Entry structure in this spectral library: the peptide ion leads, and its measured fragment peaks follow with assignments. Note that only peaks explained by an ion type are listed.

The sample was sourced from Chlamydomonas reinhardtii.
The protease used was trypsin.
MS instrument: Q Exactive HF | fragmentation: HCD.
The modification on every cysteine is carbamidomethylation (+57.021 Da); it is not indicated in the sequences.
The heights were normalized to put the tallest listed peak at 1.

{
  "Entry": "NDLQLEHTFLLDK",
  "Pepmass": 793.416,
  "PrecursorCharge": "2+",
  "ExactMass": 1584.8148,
  "mass": [230.077,343.162,262.139,147.113,129.102,110.072,120.081,1115.613,1002.529,375.224,202.082,242.149,873.483,130.086,101.071,736.416,1211.597,1098.516,471.218,1226.623,1243.650,229.117,488.305,635.368],
  "height": [1.000,0.643,0.576,0.536,0.519,0.378,0.360,0.274,0.271,0.234,0.230,0.213,0.204,0.197,0.194,0.157,0.147,0.142,0.133,0.132,0.115,0.113,0.111,0.101],
  "label": ["b2","b3","y2","y1","y1-H2O","imm H","imm F","y9","y8","y3","a2","int LQ","y7","y1-NH3","imm Q","y6","b10","b9","b4","y10-NH3","y10","int DL","y4","y5"]
}
Assignment confidence: near certain, 99%

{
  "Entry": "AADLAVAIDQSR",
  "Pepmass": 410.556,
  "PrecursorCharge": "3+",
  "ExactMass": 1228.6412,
  "mass": [505.238,230.113,175.119,390.210,618.317,689.355,442.229,258.109],
  "height": [1.000,0.897,0.546,0.474,0.325,0.294,0.273,0.266],
  "label": ["y4","a3","y1","y3","y5","y6","b5","b3"]
}
Assignment confidence: near certain, 99%